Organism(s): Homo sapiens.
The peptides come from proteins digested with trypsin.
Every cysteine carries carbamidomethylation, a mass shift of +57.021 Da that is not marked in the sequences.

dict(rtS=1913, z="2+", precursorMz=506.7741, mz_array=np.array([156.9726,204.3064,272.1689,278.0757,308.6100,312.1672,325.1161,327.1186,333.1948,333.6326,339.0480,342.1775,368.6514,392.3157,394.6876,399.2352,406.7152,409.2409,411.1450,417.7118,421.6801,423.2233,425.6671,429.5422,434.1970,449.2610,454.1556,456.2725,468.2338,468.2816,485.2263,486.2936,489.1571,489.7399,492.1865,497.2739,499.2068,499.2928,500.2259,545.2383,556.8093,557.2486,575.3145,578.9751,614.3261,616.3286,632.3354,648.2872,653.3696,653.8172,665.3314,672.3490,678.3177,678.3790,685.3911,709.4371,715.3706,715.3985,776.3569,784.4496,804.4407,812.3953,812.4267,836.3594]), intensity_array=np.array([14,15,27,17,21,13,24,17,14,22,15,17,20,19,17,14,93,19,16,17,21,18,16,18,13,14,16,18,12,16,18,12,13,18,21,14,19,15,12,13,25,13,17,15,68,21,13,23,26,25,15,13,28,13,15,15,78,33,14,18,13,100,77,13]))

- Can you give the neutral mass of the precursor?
  Multiplying (m/z − 1.00728) by 2 gives a neutral mass of 1011.534 Da.

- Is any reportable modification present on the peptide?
  The answer is no.

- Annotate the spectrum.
  y2 +PR (272.17), y4 +NL (499.29), y5 +D (614.33), y6 +T (715.37), y7 +P (812.43), y7++ (406.72)

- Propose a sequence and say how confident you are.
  {"LSPTDNLPR": "99%"}